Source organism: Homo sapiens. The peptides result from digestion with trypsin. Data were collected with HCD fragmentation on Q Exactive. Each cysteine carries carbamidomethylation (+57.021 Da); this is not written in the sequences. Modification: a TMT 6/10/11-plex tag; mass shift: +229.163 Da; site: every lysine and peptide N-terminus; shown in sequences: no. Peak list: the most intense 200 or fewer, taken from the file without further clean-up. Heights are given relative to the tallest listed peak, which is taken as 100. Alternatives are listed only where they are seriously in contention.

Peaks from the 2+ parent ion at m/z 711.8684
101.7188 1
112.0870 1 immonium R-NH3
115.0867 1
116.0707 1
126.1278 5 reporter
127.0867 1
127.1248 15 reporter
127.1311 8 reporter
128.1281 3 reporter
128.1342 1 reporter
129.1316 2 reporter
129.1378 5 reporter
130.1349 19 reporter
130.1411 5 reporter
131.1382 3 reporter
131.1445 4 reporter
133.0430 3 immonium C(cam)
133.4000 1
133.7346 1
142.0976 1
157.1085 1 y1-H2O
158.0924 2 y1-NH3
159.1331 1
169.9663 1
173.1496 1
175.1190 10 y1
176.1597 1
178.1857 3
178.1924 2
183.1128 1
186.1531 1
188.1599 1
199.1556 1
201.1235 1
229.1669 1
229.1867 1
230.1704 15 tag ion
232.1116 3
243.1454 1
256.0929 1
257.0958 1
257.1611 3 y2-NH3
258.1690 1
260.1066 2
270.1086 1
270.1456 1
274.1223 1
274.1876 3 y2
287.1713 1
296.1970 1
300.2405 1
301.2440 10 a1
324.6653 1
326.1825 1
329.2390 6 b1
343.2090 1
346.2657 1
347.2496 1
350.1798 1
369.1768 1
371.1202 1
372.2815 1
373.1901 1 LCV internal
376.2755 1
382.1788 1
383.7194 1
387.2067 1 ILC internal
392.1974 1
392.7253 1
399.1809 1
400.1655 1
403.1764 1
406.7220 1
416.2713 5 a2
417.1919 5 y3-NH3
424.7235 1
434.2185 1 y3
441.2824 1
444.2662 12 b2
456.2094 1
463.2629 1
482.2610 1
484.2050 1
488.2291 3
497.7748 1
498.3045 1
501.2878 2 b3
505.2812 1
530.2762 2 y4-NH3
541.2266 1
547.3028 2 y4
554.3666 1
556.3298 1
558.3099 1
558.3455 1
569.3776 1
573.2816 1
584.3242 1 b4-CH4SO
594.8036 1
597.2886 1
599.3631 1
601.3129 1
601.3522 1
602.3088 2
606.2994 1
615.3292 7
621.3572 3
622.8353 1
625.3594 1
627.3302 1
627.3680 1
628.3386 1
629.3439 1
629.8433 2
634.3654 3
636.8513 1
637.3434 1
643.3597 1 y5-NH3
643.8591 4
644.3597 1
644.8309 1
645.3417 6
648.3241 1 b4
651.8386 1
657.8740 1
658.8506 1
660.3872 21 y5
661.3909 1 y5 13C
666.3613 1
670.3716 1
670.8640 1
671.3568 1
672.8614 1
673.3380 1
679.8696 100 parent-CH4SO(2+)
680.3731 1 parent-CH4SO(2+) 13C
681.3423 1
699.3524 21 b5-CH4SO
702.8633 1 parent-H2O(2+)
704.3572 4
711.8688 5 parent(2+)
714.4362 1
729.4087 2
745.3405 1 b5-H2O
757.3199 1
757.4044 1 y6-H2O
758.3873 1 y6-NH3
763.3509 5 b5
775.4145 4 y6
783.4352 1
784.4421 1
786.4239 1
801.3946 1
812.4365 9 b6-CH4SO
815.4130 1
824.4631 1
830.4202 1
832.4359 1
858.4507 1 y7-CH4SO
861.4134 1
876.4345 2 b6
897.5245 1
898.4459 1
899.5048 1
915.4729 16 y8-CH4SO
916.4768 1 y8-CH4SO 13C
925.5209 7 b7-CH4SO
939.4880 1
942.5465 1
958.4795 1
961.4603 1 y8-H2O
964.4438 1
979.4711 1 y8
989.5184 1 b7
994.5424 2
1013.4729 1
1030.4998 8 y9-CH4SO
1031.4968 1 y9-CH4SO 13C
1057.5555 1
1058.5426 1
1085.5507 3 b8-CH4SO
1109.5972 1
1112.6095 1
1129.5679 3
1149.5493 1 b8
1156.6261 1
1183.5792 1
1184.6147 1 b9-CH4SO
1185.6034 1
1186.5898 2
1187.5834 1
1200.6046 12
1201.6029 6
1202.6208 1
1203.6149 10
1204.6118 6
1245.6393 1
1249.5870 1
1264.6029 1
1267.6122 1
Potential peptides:
#1 VDGM(+15.99)DILCVR	0.99
Chemical formula: C56[13C]4H104N15[15N]O19S2; Precursor mass error: +0.9 ppm; Bonds covered: 9 of 9; Protein match: Pyruvate dehydrogenase E1 component subunit alpha, somatic form, mitochondrial (PDHA1, P08559); Protein positions: 254-263; Organism: Homo sapiens; Residues whose order the peaks leave open: none